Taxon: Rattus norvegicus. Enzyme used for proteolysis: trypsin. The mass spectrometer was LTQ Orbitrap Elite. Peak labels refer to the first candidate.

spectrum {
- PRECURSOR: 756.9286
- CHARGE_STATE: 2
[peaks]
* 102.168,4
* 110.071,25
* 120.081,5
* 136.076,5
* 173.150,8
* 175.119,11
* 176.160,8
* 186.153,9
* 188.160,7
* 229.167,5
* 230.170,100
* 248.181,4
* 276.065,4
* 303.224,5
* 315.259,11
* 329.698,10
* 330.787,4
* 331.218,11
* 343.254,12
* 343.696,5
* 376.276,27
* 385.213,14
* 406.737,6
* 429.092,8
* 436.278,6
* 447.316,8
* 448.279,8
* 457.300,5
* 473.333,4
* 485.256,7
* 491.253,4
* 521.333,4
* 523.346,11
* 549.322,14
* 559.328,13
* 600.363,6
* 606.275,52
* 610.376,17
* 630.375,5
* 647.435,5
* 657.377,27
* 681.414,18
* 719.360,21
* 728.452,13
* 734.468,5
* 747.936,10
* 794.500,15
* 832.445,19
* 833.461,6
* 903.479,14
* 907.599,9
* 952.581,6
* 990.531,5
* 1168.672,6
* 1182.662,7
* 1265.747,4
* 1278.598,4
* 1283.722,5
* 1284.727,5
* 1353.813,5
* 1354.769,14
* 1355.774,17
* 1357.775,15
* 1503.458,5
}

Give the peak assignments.
376.276 (y1+); 523.346 (y2+); 610.376 (y3+); 681.414 (y4+); 794.500 (y5+); 331.218 (b1+); 491.253 (b2+); 606.275 (b3+); 719.360 (b4+); 832.445 (b5+); 903.479 (b6+); 303.224 (a1+); 120.081 (imm(F)); 230.170 (tag ion)

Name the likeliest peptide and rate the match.
[TMT6plex]-TC[Carbamidomethyl]DILASFK[TMT6plex]
Match confidence: 99%

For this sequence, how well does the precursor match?
Using the theoretical m/z of 756.9284, one obtains an error of +0.2 ppm.

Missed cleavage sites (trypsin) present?
No missed sites.